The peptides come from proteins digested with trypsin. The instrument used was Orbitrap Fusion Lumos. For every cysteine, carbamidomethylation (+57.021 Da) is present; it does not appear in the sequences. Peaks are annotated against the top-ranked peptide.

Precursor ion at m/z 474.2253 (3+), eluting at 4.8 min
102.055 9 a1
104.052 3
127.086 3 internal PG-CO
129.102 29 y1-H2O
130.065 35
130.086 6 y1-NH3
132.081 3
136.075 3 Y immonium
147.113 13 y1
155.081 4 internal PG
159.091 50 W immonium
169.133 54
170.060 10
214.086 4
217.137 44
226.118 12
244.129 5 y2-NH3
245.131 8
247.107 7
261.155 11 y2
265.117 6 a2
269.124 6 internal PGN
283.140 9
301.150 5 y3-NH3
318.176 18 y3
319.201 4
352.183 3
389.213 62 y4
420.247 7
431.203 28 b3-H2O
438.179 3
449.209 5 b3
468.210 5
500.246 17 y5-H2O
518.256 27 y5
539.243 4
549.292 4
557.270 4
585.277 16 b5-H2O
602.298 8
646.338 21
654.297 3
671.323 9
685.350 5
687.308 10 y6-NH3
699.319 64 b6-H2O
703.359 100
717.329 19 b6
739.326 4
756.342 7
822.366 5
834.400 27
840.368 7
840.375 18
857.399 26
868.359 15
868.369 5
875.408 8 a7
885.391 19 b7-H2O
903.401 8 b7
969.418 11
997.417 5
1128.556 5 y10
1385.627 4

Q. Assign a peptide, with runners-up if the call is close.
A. EYRPGNWEAGNK
Probability correct: 99%
Apparently also in the isolation window: LMGPETTAK (2+), giving b2 245.131, y4 420.247, y6 646.338, y7 703.359, y8 834.400